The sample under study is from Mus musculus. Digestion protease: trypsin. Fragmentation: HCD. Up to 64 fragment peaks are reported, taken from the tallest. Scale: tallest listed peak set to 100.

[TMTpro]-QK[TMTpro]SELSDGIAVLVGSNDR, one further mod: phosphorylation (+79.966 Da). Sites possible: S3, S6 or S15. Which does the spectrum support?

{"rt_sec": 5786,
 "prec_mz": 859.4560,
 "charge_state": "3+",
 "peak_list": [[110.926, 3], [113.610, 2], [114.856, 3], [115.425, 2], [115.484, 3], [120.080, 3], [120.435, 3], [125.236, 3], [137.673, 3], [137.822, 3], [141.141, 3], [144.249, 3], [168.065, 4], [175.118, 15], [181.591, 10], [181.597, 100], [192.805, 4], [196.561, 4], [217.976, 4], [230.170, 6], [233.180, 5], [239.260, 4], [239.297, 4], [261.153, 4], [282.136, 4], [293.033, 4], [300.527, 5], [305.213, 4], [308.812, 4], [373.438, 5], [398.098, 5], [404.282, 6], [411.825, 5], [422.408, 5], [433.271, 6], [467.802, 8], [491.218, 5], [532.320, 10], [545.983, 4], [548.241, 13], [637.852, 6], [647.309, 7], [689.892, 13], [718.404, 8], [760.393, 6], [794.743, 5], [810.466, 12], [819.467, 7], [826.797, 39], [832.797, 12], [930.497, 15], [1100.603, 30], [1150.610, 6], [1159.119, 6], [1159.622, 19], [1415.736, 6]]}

S3 is the modified position, so the peptide reads [TMTpro]-QK[TMTpro]S[Phospho]ELSDGIAVLVGSNDR. The modification must be on S3, not on S6, to fit b5 2+ at 637.852 and y14 at 1415.736. Fits S3, not S15: y5 at 548.241, y9 at 930.497 and y11 at 1100.603.

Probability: 99%
Assigned peaks: 175.118 = y1; 305.213 = whole tag; 433.271 = b1; 467.802 = b3-H3PO4 2+; 491.218 = y4; 532.320 = b4-H3PO4 2+; 548.241 = y5; 637.852 = b5 2+; 647.309 = y6; 689.892 = b7-H3PO4 2+; 718.404 = b8-H3PO4 2+; 760.393 = y7; 810.466 = b10-H3PO4 2+; 826.797 = prec-H3PO4 3+; 930.497 = y9; 1100.603 = y11; 1415.736 = y14